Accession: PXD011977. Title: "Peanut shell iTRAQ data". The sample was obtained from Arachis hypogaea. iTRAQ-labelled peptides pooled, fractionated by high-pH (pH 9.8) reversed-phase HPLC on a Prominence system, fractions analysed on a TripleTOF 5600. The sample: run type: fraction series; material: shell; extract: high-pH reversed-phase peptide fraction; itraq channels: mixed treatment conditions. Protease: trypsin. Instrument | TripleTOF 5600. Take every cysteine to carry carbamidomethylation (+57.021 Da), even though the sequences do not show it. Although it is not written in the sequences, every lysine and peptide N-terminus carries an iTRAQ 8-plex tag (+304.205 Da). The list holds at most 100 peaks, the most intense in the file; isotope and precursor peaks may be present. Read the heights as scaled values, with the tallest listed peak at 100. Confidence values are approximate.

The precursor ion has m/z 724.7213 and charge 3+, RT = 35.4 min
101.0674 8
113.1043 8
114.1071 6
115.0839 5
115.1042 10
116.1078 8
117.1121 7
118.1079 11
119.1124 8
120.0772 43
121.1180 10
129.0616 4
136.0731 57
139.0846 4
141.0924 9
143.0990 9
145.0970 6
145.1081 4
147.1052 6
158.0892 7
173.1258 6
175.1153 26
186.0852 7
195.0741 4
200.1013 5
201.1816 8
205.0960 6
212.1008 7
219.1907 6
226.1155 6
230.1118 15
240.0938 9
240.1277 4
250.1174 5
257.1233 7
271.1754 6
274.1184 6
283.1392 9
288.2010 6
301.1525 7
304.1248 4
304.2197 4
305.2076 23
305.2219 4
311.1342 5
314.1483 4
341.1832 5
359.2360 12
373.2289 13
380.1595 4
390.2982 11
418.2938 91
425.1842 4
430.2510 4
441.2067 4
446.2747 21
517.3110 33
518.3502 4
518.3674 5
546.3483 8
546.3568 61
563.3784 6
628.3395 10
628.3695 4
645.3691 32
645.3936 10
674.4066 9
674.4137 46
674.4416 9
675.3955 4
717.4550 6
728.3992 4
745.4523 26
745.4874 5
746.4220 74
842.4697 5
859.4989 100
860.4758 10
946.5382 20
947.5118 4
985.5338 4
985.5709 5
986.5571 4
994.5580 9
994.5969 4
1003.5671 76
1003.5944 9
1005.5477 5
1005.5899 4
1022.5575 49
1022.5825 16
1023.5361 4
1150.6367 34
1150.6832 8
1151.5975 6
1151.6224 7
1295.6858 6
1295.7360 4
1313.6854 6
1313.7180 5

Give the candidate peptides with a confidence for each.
{"IQQANYFGSLTQASAIR": 0.99}

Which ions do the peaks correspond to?
859.4989 [b5] | 418.2938 [b1] | 1003.5671 [y10] | 746.4220 [y7] | 546.3568 [b2] | 136.0731 [immonium Y] | 1022.5575 [b6] | 674.4137 [b3] | 1150.6367 [y11] | 517.3110 [y5] | 645.3691 [y6] | 745.4523 [b4] | 446.2747 [y4] | 946.5382 [y9] | 230.1118 [internal TQ] | 359.2360 [y3] | 118.1079 [tag reporter] | 390.2982 [a1] | 115.1042 [tag reporter] | 121.1180 [tag reporter] | 628.3395 [y6-17] | 283.1392 [internal TQA-18] | 113.1043 [tag reporter] | 119.1124 [tag reporter] | 116.1078 [tag reporter] | 117.1121 [tag reporter] | 1151.6224 [b7-18] | 257.1233 [internal QQ] | 301.1525 [internal TQA] | 271.1754 [y2-17] | 1295.6858 [b9-18] | 114.1071 [tag reporter] | 717.4550 [a4] | 288.2010 [y2] | 205.0960 [internal FG] | 1313.6854 [b9] | 1005.5477 [b6-17] | 842.4697 [b5-17] | 518.3674 [a2] | 314.1483 [internal QAN] | 985.5338 [y10-18] | 728.3992 [y7-18] | 425.1842 [internal NYF] | 430.2510 [y8^2+]

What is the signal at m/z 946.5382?
At m/z 946.5382: y9, corresponding to the last 9 residues (SLTQASAIR), charge 1+.